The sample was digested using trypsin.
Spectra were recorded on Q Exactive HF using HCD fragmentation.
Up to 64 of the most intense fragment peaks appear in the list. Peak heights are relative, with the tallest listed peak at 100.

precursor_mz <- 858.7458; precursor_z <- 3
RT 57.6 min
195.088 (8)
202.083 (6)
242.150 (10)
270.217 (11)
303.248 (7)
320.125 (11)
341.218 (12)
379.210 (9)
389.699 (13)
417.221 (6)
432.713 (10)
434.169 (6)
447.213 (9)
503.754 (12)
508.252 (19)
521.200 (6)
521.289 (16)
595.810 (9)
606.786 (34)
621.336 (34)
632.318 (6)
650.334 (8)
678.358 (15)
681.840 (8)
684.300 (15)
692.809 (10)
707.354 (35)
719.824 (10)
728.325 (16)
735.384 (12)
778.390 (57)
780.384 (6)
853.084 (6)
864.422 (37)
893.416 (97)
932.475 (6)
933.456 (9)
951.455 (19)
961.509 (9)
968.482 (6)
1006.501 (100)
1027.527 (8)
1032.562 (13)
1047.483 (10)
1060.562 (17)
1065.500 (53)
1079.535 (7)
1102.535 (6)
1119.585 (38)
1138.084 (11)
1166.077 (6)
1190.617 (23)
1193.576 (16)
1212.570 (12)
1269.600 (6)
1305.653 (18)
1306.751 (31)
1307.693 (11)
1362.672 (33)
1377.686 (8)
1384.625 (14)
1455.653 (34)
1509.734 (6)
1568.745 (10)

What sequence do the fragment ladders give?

Precursor neutral mass is 2573.216 Da (m/z 858.7458, charge state 3+).

Series: y; read from: C-terminus; start: water plus a proton (19.018):
y 521.289: +502.271 = a gap, left open
y 650.334: +129.045 = E
y 707.354: +57.020 = G
y 778.390: +71.036 = A
y 893.416: +115.026 = D
y 1006.501: +113.085 = L/I
y 1119.585: +113.084 = L/I
y 1190.617: +71.032 = A
y 1305.653: +115.036 = D
y 1362.672: +57.019 = G
y 1509.734: +147.062 = F
Beyond the last y ion, up to the whole peptide (MH+): 1064.49 = a gap, left open

b ions: N-terminus first, starting mass one proton (1.007):
b2 195.088: +194.081 = a gap, perhaps G + H
b 379.210: +184.122 = a gap, perhaps A + L/I
b 508.252: +129.042 = E
b 621.336: +113.084 = L/I
b 678.358: +57.022 = G
b 735.384: +57.026 = G
b 864.422: +129.038 = E
b 951.455: +87.033 = S
b 1065.500: +114.045 = N
b 1212.570: +147.070 = F
b 1269.600: +57.030 = G
b 1384.625: +115.025 = D
b 1455.653: +71.028 = A
b 1568.745: +113.092 = L/I

Result: (194.081 Da)(184.122 Da)ELGGESNFGDALLDAGE(502.271 Da), incomplete where a mass is shown. I and L are not distinguished.

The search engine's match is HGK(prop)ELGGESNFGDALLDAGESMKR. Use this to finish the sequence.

HG accounts for the 194.081 gap (calc. 194.080).
K(prop) accounts for the 184.122 gap (calc. 184.121).
SMKR accounts for the 502.271 gap (calc. 502.269).
Total: 2573.218 Da calculated, 2573.216 Da from the precursor.

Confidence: fairly high, 90%
Fragment annotation:
mz,ion
521.29,y4
650.33,y5
707.35,y6
778.39,y7
389.70,y7(2+)
893.42,y8
447.21,y8(2+)
1006.50,y9
503.75,y9(2+)
1119.59,y10
1190.62,y11
595.81,y11(2+)
1305.65,y12
1362.67,y13
681.84,y13(2+)
1509.73,y14
195.09,b2
379.21,b3
508.25,b4
621.34,b5
678.36,b6
735.38,b7
864.42,b8
432.71,b8(2+)
951.46,b9
1065.50,b10
1212.57,b11
606.79,b11(2+)
1269.60,b12
1384.63,b13
692.81,b13(2+)
1455.65,b14
728.33,b14(2+)
1568.75,b15
632.32,y5-18
1047.48,b10-18
684.30,b13-17(2+)
719.82,b14-17(2+)
202.08,int(SN)
242.15,int(GK(prop))
320.13,int(FGD)
434.17,int(NFGD)